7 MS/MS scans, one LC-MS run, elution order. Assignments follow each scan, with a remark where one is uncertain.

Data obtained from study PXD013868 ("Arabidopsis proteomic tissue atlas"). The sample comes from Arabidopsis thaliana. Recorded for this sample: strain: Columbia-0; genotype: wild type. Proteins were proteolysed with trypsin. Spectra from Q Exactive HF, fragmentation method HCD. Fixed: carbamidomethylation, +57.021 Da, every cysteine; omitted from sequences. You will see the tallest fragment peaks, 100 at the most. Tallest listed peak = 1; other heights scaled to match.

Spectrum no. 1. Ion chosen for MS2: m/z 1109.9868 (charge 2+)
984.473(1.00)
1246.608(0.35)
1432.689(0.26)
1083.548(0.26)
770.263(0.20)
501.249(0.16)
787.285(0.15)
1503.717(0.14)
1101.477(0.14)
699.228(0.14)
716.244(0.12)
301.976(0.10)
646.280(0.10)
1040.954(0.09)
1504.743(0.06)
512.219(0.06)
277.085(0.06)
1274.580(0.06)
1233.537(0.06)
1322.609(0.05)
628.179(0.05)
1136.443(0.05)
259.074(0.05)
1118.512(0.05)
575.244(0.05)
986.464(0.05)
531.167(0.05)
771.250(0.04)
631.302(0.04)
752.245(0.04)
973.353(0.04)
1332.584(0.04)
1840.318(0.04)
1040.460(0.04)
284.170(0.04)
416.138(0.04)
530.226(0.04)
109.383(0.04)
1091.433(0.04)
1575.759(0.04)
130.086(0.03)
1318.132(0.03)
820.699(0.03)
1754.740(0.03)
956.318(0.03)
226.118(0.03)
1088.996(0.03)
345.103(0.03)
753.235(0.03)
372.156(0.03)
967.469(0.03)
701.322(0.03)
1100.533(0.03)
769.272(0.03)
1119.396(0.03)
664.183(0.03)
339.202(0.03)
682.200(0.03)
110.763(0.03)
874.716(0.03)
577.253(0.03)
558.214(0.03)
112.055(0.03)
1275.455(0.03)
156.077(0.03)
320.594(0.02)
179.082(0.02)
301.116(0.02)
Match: N[+0.9840]NDDANAAWYVPLQACMHK [low]; alternatively NN[+0.9840]DDANAAWYVPLQACMHK [very low]
Too few site-determining ions to place the modification firmly.
Fragment annotation (first sequence): y1-NH3 (130.086); y2 (284.170); internal-DAN (301.116); internal-PLQ (339.202); b3 (345.103); internal-NDDA (416.138); b5 (531.167); y4-NH3 (558.214); y4 (575.244); b6-NH3 (628.179); y5 (646.280); b7-NH3 (699.228); b7 (716.244); b8-H2O (769.272); b8-NH3 (770.263); b8 (787.285); b9 (973.353); y8 (984.473); y9 (1083.548); parent-NH3++ (1101.477); b10-NH3 (1119.396); b10 (1136.443); y10 (1246.608); y11 (1432.689); y12 (1503.717)

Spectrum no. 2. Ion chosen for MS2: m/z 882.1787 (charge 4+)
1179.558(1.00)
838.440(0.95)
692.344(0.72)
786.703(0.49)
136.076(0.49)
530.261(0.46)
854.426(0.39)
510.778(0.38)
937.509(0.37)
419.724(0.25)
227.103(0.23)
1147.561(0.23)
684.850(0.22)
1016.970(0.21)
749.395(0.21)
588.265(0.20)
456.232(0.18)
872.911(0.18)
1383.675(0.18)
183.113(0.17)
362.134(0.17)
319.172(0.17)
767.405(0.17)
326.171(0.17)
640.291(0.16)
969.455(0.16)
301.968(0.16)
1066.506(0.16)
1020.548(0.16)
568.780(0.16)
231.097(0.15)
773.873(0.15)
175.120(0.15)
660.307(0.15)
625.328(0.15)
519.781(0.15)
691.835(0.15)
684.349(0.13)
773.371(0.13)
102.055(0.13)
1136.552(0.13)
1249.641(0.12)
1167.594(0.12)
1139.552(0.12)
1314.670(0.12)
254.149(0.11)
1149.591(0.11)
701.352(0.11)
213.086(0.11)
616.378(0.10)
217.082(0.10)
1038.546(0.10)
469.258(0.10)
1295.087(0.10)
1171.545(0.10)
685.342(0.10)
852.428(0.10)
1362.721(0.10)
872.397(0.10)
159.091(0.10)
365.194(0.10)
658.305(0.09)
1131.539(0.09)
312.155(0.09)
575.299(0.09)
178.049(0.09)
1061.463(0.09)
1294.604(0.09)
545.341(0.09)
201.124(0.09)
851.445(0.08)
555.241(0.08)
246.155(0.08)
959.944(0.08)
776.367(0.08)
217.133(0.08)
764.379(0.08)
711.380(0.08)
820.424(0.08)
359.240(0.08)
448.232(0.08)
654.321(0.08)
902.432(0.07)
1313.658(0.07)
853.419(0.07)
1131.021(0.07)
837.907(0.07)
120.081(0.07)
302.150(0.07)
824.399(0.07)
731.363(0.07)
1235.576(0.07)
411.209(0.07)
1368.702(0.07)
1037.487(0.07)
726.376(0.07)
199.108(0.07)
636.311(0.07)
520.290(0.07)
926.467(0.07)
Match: NIHTTSLAVTEPEVNDEFTGDKEAYM[+15.9949]ASVLAR at M+1 [very high]
Elemental formula: C151H238N40O55S
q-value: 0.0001
Order taken from the database: I2-H3, T4-S6, T19-G20, D21-A24, Y25-M26, S28-V29
Fragment annotation: imm. E (102.055); imm. F (120.081); imm. Y (136.076); y1 (175.120); internal-SL-H2O (183.113); internal-EP-CO (199.108); internal-SL (201.124); internal-TE-H2O (213.086); internal-EP (227.103); internal-TE (231.097); y2 (246.155); internal-PEV (326.171); y3 (359.240); b3 (365.194); b8-NH3++ (411.209); b8++ (419.724); b4-H2O (448.232); b9++ (469.258); b10-H2O++ (510.778); b10++ (519.781); y5 (545.341); internal-PEVND (555.241); b11-H2O++ (575.299); y6 (616.378); b6-H2O (636.311); y17+++ (640.291); b6 (654.321); y12++ (685.342); b7-H2O (749.395); y14++ (764.379); b7 (767.405); y21+++ (786.703); b8-H2O (820.424); y15++ (837.907); b8 (838.440); y31++++ (853.419); y16++ (902.432); y8 (926.467); b9 (937.509); y17++ (959.944); y18++ (1016.970); b10-H2O (1020.548); b10 (1038.546); y19++ (1066.506); y20++ (1131.021); b11-H2O (1149.591); b11 (1167.594); y21++ (1179.558); y23++ (1294.604)

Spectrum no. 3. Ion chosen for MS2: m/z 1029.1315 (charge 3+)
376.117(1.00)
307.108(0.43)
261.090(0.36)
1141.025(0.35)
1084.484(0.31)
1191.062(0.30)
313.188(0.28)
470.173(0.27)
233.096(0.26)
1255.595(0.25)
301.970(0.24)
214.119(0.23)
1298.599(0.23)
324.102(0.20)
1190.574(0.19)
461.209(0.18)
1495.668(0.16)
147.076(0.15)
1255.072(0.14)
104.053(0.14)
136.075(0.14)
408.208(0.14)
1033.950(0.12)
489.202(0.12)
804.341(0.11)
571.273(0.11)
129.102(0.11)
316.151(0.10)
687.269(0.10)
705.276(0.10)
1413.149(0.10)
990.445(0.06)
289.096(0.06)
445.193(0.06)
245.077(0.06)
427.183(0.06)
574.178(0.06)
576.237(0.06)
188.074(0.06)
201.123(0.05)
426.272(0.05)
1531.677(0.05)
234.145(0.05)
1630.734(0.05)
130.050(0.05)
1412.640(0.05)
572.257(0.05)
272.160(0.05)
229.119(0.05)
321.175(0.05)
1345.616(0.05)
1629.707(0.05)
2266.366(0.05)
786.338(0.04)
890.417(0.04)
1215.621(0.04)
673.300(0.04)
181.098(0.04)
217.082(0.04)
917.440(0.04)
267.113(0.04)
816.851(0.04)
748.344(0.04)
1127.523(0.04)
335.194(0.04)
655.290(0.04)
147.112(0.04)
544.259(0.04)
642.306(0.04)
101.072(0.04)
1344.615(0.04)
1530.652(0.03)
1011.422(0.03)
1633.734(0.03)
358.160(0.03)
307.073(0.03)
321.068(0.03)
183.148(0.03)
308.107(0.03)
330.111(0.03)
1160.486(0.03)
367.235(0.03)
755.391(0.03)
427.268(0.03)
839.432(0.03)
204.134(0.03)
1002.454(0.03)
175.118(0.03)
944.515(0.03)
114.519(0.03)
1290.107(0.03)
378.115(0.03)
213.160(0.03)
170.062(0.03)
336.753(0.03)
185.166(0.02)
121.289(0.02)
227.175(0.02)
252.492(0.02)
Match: MEDLSEVITSAEFHPTHCNMLAYSSSK at M+1 [very high]
Elemental formula: C131H202N34O46S3
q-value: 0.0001
Order taken from the database: M1-E2, A11-E12, P15-H17, C18-M20
Fragment annotation: imm. M (104.053); y1-H2O (129.102); imm. Y (136.075); y1 (147.112); internal-VI-CO (185.166); internal-LS (201.123); internal-VI (213.160); internal-SE (217.082); internal-DL (229.119); a2 (233.096); y2 (234.145); internal-ED (245.077); b2 (261.090); internal-DLS (316.151); y3 (321.175); internal-EDL (358.160); b3 (376.117); y4 (408.208); internal-EDLS (445.193); a4 (461.209); b4 (489.202); y5 (571.273); b5 (576.237); y6 (642.306); b6-H2O (687.269); b6 (705.276); y13++ (748.344); y7 (755.391); b7-H2O (786.338); b7 (804.341); y14++ (816.851); y15++ (890.417); b8 (917.440); y17++ (990.445); y18++ (1033.950); y19++ (1084.484); y20++ (1141.025); y10 (1160.486); y21++ (1190.574); y22++ (1255.072); y23++ (1298.599); y25++ (1412.640); y25++ isotope (1413.149); y13 (1495.668)

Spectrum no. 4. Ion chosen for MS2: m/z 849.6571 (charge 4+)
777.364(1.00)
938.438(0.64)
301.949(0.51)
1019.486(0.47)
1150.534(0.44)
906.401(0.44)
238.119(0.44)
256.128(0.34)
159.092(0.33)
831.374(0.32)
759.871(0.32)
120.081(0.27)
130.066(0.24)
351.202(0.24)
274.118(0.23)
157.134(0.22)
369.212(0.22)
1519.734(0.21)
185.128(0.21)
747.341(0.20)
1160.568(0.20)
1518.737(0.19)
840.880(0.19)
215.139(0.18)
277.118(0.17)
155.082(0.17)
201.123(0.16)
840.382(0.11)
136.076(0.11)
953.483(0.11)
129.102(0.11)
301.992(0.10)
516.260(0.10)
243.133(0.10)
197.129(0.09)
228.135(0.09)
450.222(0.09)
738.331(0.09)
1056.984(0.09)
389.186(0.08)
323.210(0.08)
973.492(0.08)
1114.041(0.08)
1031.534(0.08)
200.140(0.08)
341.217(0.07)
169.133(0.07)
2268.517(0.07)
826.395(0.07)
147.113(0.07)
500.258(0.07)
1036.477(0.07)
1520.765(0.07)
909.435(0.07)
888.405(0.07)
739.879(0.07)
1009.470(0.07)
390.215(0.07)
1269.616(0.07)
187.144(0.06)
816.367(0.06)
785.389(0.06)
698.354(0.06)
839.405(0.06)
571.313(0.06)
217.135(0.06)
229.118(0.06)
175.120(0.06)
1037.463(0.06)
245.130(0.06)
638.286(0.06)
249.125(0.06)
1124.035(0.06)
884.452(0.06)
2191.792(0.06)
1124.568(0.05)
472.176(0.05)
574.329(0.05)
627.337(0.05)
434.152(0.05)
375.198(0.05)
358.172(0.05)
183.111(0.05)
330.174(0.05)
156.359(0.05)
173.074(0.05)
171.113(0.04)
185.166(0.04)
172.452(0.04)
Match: RLMDYGFHGPTMSWPVPGTLMIEPTESESK at M+2 [high]
Elemental formula: C151H229N37O46S3
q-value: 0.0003
Order taken from the database: R1-M3, Y5-S13, P15-V16, P17-L20, P24-E26, S27-S29
Fragment annotation: imm. F (120.081); y1-H2O (129.102); imm. Y (136.076); y1 (147.113); internal-GP (155.082); imm. W (159.092); internal-PV-CO (169.133); internal-TL-CO (187.144); internal-PV (197.129); b3++ (201.123); internal-TL (215.139); internal-LM-CO (217.135); internal-GPT-H2O (238.119); internal-IE (243.133); internal-LM (245.130); internal-GPT (256.128); internal-SW (274.118); internal-PVPG (351.202); internal-PGTL (369.212); y7++ (389.186); y4 (450.222); internal-PGTLM (500.258); b4 (516.260); b13-H2O++ (738.331); b13++ (747.341); y14++ (759.871); y7 (777.364); b14-H2O++ (831.374); b14++ (840.382); b14++ isotope (840.880); y8-H2O (888.405); y8 (906.401); b16++ (938.438); y9 (1019.486); b19-H2O++ (1056.984); b20-NH3++ (1114.041); y10 (1150.534); y14 (1518.737); y14 isotope (1519.734)

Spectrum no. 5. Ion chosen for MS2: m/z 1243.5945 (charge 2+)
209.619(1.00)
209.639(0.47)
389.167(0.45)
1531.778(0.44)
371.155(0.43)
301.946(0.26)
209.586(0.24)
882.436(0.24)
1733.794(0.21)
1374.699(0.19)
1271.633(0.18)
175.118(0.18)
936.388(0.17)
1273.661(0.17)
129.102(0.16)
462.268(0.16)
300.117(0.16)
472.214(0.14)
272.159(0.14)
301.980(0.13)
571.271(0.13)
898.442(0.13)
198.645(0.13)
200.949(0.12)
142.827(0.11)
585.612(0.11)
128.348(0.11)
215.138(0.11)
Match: SETAVTYDSPYPLYAM[+15.9949]AFSSLR at M+1 [high]
Elemental formula: C112H165N25O37S
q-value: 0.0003
Order taken from the database: S1-A4, V5-Y7, D8-S9, P10-Y11, P12-Y14, A15-F18, S19-L21
Fragment annotation: y1 (175.118); internal-TAV (272.159); b3-H2O (300.117); b4-H2O (371.155); b4 (389.167); y4 (462.268); b6-H2O (571.271); y8 (898.442); b9-H2O (936.388); y11 (1271.633); y13 (1531.778); y15 (1733.794)

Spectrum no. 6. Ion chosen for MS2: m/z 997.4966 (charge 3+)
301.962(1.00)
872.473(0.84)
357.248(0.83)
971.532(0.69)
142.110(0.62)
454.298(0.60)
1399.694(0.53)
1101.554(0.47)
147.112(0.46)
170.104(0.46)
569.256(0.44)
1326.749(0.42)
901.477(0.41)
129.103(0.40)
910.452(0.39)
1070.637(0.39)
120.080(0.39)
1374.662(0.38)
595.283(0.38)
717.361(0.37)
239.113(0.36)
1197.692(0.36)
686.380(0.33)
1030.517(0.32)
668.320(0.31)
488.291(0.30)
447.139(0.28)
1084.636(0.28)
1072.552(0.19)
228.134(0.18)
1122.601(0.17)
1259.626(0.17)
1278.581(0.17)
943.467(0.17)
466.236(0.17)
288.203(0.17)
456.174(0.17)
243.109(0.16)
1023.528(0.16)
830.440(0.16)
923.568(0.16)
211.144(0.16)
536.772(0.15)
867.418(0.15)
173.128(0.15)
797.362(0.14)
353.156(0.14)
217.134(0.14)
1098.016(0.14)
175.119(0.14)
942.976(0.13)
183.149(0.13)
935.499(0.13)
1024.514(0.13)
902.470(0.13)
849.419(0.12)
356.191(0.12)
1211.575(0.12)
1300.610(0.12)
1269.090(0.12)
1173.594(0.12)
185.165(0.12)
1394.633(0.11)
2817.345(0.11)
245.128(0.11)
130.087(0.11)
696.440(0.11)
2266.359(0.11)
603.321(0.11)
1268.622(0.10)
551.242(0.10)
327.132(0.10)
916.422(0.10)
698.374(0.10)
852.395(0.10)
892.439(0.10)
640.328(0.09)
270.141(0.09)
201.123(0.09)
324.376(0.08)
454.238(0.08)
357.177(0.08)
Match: KVLNQLNLFSEDDVDSAAEALNDMPIK at M+1 [very high]
Elemental formula: C129H209N33O46S
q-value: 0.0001
Order taken from the database: K1-L6, N7-L8, S10-E11, D12-V14, S16-A17, P25-I26
Fragment annotation: imm. F (120.080); y1-H2O (129.103); y1-NH3 (130.087); y1 (147.112); b2-NH3 (211.144); internal-LNQ (356.191); y3 (357.248); internal-SEDD (447.139); y4 (488.291); y5 (603.321); b6 (696.440); y6 (717.361); y7 (830.440); y16++ (852.395); y8 (901.477); b8 (923.568); y9 (1030.517); b9 (1070.637); y10 (1101.554); y12 (1259.626); y13 (1374.662)

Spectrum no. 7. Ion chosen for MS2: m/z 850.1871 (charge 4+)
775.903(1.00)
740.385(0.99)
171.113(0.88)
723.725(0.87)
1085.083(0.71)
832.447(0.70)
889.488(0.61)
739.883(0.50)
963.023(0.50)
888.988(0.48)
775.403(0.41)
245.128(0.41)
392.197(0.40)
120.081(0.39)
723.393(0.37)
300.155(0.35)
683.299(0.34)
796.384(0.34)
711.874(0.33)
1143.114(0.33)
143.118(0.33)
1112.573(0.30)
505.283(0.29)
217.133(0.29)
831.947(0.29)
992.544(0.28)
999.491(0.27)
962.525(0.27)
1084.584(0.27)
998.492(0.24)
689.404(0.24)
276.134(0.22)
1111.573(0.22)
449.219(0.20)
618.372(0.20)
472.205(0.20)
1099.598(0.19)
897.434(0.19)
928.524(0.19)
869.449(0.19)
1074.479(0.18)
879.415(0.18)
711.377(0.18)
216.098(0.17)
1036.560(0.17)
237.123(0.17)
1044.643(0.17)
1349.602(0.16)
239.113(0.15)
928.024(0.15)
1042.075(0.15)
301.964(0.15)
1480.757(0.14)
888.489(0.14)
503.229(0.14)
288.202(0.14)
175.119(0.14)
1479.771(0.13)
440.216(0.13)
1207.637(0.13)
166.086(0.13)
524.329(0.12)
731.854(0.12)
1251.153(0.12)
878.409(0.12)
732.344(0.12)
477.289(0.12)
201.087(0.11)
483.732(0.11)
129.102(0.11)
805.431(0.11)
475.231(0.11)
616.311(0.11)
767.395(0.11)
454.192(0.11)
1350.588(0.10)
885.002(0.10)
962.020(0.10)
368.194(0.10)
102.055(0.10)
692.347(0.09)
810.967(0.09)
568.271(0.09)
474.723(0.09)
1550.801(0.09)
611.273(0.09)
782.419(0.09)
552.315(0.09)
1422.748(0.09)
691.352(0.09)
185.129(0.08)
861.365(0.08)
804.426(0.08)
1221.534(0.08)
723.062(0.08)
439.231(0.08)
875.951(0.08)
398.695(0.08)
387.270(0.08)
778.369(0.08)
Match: THSELDLTSQSDVESFFATEKPVYVILAAAK at M+1 [high]
Elemental formula: C153H238N36O51
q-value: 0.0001
Order taken from the database: T1-H2, S3-L5, S9-Q10, S15-F16, F17-K21, P22-K31
Fragment annotation: imm. E (102.055); imm. F (120.081); y1-H2O (129.102); b2 (239.113); b7++ (398.695); b8-H2O++ (440.216); b8++ (449.219); b9-H2O++ (483.732); b5 (568.271); b6 (683.299); b7-H2O (778.369); b7 (796.384); y15++ (810.967); b8-H2O (879.415); b8 (897.434); y17++ (928.024); y17++ isotope (928.524); y18++ (992.544); y19++ (1042.075); y10 (1044.643); y20++ (1099.598); y21++ (1143.114)